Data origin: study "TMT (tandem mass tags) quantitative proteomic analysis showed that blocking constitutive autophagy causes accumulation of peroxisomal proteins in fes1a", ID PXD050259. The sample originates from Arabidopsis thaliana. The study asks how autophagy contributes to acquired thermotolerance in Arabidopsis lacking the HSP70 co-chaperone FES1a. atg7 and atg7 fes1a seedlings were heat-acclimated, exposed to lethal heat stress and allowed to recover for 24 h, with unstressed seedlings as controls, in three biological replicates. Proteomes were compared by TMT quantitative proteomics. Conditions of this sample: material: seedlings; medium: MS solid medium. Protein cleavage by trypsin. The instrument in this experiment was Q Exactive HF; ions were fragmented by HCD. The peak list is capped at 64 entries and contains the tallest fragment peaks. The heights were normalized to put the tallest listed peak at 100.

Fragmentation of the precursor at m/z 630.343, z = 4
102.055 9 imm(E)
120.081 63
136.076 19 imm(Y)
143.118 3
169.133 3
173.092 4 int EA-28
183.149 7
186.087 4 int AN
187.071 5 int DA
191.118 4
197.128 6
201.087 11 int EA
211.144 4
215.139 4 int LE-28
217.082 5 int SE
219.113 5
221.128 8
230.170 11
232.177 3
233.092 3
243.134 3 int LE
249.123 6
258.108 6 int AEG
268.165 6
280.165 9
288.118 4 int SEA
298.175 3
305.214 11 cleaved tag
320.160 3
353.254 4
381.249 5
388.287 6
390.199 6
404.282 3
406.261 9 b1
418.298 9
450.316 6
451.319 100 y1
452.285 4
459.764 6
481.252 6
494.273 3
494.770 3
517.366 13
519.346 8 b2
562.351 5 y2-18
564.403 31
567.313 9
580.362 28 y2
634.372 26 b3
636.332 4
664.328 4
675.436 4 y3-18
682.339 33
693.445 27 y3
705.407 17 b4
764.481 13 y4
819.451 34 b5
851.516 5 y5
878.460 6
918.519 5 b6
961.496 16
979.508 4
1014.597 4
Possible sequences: {"[TMTpro]-TIDANVSEAEGIYSALEK[TMTpro]": "99%"}
PTMs: a TMTpro tag on the N-terminus and a TMTpro tag on K18; Molecular formula: C98[13C]14H182N22[15N]4O38; Share of listed intensity explained: 52%; Bond coverage: 11 of 17; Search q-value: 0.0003